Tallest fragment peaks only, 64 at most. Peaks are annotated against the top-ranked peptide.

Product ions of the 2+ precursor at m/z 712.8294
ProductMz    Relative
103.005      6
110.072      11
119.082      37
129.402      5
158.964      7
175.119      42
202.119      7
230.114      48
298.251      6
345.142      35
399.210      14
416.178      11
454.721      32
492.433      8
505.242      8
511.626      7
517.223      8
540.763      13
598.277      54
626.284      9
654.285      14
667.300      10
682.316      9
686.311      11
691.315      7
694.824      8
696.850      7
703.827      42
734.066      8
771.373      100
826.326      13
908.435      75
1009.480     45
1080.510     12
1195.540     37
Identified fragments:
- 175.119: y(1) +R
- 399.210: y(3) +SH
- 771.373: y(7)
- 908.435: y(8) +H
- 454.721: y(8)^2
- 1009.480: y(9) +T
- 505.242: y(9)^2
- 1080.510: y(10) +A
- 540.763: y(10)^2
- 1195.540: y(11) +D
- 598.277: y(11)^2
- 230.114: b(2) +TQ
- 345.142: b(3) +D
- 416.178: b(4) +A
- 517.223: b(5) +T
- 654.285: b(6) +H
- 826.326: b(8) +GN(deam)
- 202.119: a(2)
- 703.827: prec-18^2
- 110.072: H immonium
Ranked matches: {"TQDATHGN(deam)SLSHR": "95%"}
Modifications: deamidation on N8 | Formula: C56H89N21O23 | Monoisotopic mass: 1423.6440 Da | Bonds covered: 8 of 12 | Precursor neutral mass: 1423.644 Da | Residues whose order the peaks leave open: T1-Q2, G7-N8, S9-L10, S11-H12

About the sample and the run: The protease here was trypsin. Acquired on Q Exactive.